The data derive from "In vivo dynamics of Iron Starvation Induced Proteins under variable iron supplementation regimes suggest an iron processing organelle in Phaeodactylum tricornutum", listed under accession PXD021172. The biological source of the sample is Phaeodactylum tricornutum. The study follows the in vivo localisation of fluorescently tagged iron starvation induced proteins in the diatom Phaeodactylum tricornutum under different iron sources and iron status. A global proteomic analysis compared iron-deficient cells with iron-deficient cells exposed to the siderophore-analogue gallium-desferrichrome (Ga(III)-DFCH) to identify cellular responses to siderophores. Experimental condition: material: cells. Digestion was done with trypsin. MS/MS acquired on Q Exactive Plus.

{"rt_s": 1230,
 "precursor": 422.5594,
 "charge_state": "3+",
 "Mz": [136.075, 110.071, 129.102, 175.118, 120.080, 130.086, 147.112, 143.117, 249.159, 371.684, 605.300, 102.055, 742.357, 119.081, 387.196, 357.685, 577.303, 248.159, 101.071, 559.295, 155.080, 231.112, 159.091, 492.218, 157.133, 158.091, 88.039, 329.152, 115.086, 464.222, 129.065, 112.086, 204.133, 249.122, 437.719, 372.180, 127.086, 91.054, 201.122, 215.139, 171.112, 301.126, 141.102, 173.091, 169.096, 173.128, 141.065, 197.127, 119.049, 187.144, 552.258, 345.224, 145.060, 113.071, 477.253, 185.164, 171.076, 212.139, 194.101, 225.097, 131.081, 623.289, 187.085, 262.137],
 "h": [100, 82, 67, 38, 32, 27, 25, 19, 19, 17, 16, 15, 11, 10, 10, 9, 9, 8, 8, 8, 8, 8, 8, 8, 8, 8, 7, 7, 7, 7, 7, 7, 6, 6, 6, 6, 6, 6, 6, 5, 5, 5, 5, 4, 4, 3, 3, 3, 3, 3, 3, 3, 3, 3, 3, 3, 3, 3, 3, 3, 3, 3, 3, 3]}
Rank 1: RD[Carbamidomethyl]YLHYITK
Confidence in the match: weak
Competing matches: [Carbamidomethyl]-RDYLHYITK (very weak)
Same sequence; the site is what is uncertain.
Precursor neutral mass: 1264.656 Da
Fragment assignments under the best match:
m/z 147.112: y1
m/z 248.159: y2
m/z 329.152: b2
m/z 492.218: b3
m/z 605.300: b4
m/z 742.357: b5
m/z 371.684: b5++
m/z 129.102: y1-H2O
m/z 130.086: y1-NH3
m/z 464.222: a3
m/z 577.303: a4
m/z 187.144: int IT-CO
m/z 197.127: int IT-H2O
m/z 215.139: int IT
m/z 301.126: int HY
m/z 110.071: immonium H
m/z 112.086: immonium R-NH3
m/z 136.075: immonium Y